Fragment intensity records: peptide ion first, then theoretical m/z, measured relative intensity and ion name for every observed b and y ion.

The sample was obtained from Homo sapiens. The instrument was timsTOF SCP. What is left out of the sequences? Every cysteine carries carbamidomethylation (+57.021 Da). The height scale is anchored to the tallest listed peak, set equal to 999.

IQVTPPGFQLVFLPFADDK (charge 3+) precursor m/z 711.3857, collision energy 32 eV
242.150	458	b2
341.218	173	b3
346.666	653	y6(2+)
403.208	999	y7(2+)
442.266	623	b4
595.272	714	y5
692.325	969	y6
693.393	594	b7
797.419	601	y14(2+)
805.409	203	y7
840.461	465	b8
845.946	878	y15(2+)
896.469	706	y16(2+)
952.477	398	y8
968.520	451	b9
1051.546	68	y9
1164.630	826	y10
1180.672	278	b11

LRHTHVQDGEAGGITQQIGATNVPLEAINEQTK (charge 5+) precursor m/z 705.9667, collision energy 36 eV
323.183	641	b5(2+)
372.717	393	b6(2+)
376.219	482	y3
407.251	45	b3
436.746	581	b7(2+)
505.262	522	y4
508.299	318	b4
522.770	209	b9(2+)
523.280	432	y9(2+)
571.806	373	y10(2+)
587.292	487	b10(2+)
619.305	457	y5
622.810	601	b11(2+)
645.358	437	b5
651.321	681	b12(2+)
679.832	686	b13(2+)
732.389	428	y6
736.374	999	b14(2+)
744.426	244	b6
786.898	522	b15(2+)
803.426	373	y7
850.927	780	b16(2+)
872.485	288	b7
913.486	174	y17(2+)
914.956	686	b17(2+)
932.468	338	y8
971.498	522	b18(2+)
987.512	229	b8
1000.009	398	b19(2+)
1035.527	532	b20(2+)
1045.552	681	y9
1142.605	422	y10
1143.073	432	b22(2+)
1173.576	219	b10
1355.717	114	y12
1358.656	253	b13

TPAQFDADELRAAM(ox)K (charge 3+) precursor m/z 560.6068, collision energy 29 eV
270.145	406	b3
294.148	381	y2
353.207	470	y6(2+)
398.203	599	b4
417.729	569	y7(2+)
510.761	485	y9(2+)
568.274	514	y10(2+)
641.808	999	y11(2+)
660.299	54	b6
693.836	430	b13(2+)
705.838	361	y12(2+)
741.356	435	y13(2+)
767.354	430	b14(2+)
789.883	490	y14(2+)
834.450	193	y7
846.363	341	b8
975.405	317	b9
1020.514	307	y9
1135.541	386	y10

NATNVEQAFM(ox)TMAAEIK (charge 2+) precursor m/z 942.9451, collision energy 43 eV
260.197	999	y2
389.239	634	y3
401.178	496	b4
460.277	661	y4
500.246	599	b5
531.314	386	y5
629.289	523	b6
662.354	214	y6
757.348	599	b7
763.402	503	y7
910.437	448	y8
975.453	523	b9
1057.506	227	y9
1128.543	751	y10
1256.601	282	y11
1385.644	207	y12
1484.712	303	y13

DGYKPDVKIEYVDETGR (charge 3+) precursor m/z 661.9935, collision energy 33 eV
232.140	283	y2
333.188	497	y3
336.119	283	b3
452.232	502	b8(2+)
462.231	427	y4
464.214	185	b4
508.774	785	b9(2+)
561.267	416	b5
573.295	653	b10(2+)
577.258	999	y5
605.309	860	y10(2+)
654.827	514	b11(2+)
654.843	635	y11(2+)
676.294	404	b6
676.326	641	y6
760.883	335	y13(2+)
761.875	525	b13(2+)
775.362	416	b7
824.931	647	y14(2+)
826.396	416	b14(2+)
839.389	676	y7
903.457	323	b8
968.432	312	y8
1081.516	560	y9

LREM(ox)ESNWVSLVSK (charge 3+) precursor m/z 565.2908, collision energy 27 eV
234.145	77	y2
316.703	391	y6(2+)
333.213	185	y3
338.160	489	b5(2+)
399.235	217	b3
409.742	356	y7(2+)
438.698	199	b7(2+)
446.297	297	y4
466.764	381	y8(2+)
531.737	475	b8(2+)
533.329	999	y5
546.270	363	b4
581.271	210	b9(2+)
632.398	981	y6
675.313	230	b5
681.330	311	b11(2+)
762.345	241	b6
774.380	101	b13(2+)
818.477	224	y7
876.388	335	b7
932.520	293	y8
1062.467	126	b8